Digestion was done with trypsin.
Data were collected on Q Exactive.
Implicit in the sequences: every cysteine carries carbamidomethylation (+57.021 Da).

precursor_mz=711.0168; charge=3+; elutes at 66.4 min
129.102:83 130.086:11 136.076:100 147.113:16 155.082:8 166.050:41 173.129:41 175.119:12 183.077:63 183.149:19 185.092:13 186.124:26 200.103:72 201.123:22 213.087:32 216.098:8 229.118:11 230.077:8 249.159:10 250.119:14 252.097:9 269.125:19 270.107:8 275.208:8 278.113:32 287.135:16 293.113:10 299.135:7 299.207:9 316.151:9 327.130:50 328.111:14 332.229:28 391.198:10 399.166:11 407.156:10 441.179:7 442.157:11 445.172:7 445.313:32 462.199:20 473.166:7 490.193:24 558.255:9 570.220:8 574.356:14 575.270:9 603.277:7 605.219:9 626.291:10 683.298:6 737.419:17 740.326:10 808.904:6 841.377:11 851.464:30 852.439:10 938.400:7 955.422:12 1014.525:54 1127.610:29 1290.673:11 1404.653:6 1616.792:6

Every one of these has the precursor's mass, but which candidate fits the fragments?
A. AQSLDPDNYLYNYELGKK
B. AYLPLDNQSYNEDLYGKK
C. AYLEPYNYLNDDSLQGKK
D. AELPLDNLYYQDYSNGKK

A, i.e. AQSLDPDNYLYNYELGKK.

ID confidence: secure, 99%
Fragment annotation: 147.113 (y1+) | 275.208 (y2+) | 332.229 (y3+) | 445.313 (y4+) | 574.356 (y5+) | 737.419 (y6+) | 851.464 (y7+) | 1014.525 (y8+) | 1127.610 (y9+) | 1290.673 (y10+) | 1616.792 (y13+) | 808.904 (y13++) | 200.103 (b2+) | 287.135 (b3+) | 841.377 (b8+) | 129.102 (y1-H2O+) | 130.086 (y1-NH3+) | 183.077 (b2-NH3+) | 269.125 (b3-H2O+) | 270.107 (b3-NH3+) | 173.129 (internal-SL-CO) | 185.092 (internal-DP-CO) | 186.124 (internal-GK) | 201.123 (internal-SL) | 213.087 (internal-DP) | 216.098 (internal-QS) | 229.118 (internal-LD) | 230.077 (internal-DN) | 250.119 (internal-NY-CO) | 278.113 (internal-NY) | 293.113 (internal-YE) | 299.207 (internal-LGK) | 316.151 (internal-SLD) | 327.130 (internal-PDN) | 391.198 (internal-NYL) | 407.156 (internal-NYE) | 441.179 (internal-YNY) | 442.157 (internal-DPDN) | 490.193 (internal-PDNY) | 570.220 (internal-YNYE) | 603.277 (internal-PDNYL) | 136.076 (imm Y)